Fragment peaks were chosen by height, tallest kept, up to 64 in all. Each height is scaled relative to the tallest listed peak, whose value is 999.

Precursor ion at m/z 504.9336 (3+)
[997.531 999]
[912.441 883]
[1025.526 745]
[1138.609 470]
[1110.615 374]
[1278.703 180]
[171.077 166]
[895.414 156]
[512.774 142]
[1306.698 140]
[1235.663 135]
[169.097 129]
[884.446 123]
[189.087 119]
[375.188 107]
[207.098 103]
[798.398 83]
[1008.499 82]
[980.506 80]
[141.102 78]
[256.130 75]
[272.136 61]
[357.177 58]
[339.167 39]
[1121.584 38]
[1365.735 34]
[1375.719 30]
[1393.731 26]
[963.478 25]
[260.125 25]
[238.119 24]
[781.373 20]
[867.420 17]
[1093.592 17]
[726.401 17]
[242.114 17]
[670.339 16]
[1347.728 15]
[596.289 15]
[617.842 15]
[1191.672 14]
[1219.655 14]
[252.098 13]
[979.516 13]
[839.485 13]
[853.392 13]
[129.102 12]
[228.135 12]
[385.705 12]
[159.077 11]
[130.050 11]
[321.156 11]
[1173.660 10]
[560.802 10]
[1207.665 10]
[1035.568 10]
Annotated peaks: 997.531 = a10; 912.441 = b9; 1025.526 = b10; 1138.609 = b11; 1110.615 = a11; 1278.703 = a13; 895.414 = b9-NH3; 1306.698 = b13; 1235.663 = b12; 169.097 = int PA; 884.446 = a9; 189.087 = y2-H2O; 375.188 = y4; 207.098 = y2; 798.398 = b8; 1008.499 = b10-NH3; 141.102 = int PA-CO; 256.130 = int PAS; 272.136 = b2; 357.177 = y4-H2O; 1121.584 = b11-NH3; 1365.735 = a14; 1375.719 = b14-H2O; 1393.731 = b14; 260.125 = y3-H2O; 238.119 = int PAS-H2O; 781.373 = b8-NH3; 670.339 = b7; 596.289 = b6-NH3; 228.135 = int NI; 159.077 = int AS; 560.802 = b11-H2O++; 1207.665 = a12
Potential peptides: {"RDGRGAGQNIIPAST": 0.99}
PTMs: none
Molecular formula: C61H105N23O22
Calculated mass: 1511.7805 Da
Cleavages seen: 9 of 14
Neutral mass: 1511.779 Da
Specificity: one end was not made by the enzyme

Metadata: Organism(s): Caenorhabditis elegans. Sample conditions: strain: syp-4::ha(ie29); gfp::cosa-1(meIs8); genotype: HA-tagged SYP-4, GFP-tagged COSA-1; material: meiotic nuclei from germline; time: young adult (48 hours after L1); medium: peptone-enriched nematode growth medium with E. coli OP50; treatment: bait: anti-HA antibody (SYP-4::HA); extract: anti-HA immunoprecipitation, in-gel digestion. Cleavage enzyme: chymotrypsin.